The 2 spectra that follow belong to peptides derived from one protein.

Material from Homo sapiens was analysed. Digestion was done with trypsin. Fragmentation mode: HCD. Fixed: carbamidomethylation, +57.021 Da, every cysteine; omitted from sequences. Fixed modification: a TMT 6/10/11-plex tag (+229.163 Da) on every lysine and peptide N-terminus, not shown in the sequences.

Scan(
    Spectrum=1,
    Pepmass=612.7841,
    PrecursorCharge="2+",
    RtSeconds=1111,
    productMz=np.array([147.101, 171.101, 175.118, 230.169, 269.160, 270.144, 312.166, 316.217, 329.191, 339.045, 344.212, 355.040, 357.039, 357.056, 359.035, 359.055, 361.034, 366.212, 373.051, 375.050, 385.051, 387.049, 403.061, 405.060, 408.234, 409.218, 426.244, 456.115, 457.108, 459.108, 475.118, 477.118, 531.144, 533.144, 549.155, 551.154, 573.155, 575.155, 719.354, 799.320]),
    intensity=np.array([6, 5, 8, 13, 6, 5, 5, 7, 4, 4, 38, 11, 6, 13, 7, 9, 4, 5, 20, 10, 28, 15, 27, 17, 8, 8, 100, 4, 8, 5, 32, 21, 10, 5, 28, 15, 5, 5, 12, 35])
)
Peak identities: 175.12 y1, 329.19 y3, 426.24 y4, 344.21 b1, 799.32 b4, 312.17 y3-NH3, 408.23 y4-H2O, 409.22 y4-NH3, 316.22 a1, 456.12 internal-PY(+79.97)D, 230.17 intact tag
Proposed sequence: NPY(+79.97)DPPGR (secure)

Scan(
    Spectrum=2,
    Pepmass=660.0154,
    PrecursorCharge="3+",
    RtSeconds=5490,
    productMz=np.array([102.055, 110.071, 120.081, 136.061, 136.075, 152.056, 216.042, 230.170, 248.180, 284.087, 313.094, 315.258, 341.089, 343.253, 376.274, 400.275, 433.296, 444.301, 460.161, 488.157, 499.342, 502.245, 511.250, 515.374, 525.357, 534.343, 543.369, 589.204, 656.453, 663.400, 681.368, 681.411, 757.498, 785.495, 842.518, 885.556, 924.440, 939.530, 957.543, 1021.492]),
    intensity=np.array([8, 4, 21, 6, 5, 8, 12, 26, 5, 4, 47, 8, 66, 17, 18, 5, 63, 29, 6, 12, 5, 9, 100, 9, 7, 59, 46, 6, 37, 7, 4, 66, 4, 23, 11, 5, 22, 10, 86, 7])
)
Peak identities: 376.27 y1, 433.30 y2, 534.34 y3, 681.41 y4, 924.44 y5, 1021.49 y6, 511.25 y6(2+), 343.25 b1, 444.30 b2, 543.37 b3, 656.45 b4, 785.50 b5, 842.52 b6, 957.54 b7, 663.40 y4-H2O, 502.25 y6-H2O(2+), 525.36 b3-H2O, 939.53 b7-H2O, 315.26 a1, 515.37 a3, 757.50 a5, 313.09 internal-PY(+79.97)-CO, 341.09 internal-PY(+79.97), 488.16 internal-PY(+79.97)F, 589.20 internal-PY(+79.97)FT, 102.06 Imm-E, 120.08 Imm-F, 136.08 Imm-Y, 216.04 Imm-Y(ph), 230.17 intact tag
Proposed sequence: LTVLEGDPY(+79.97)FTGK (secure)

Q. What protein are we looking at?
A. Titin (TTN, Q8WZ42).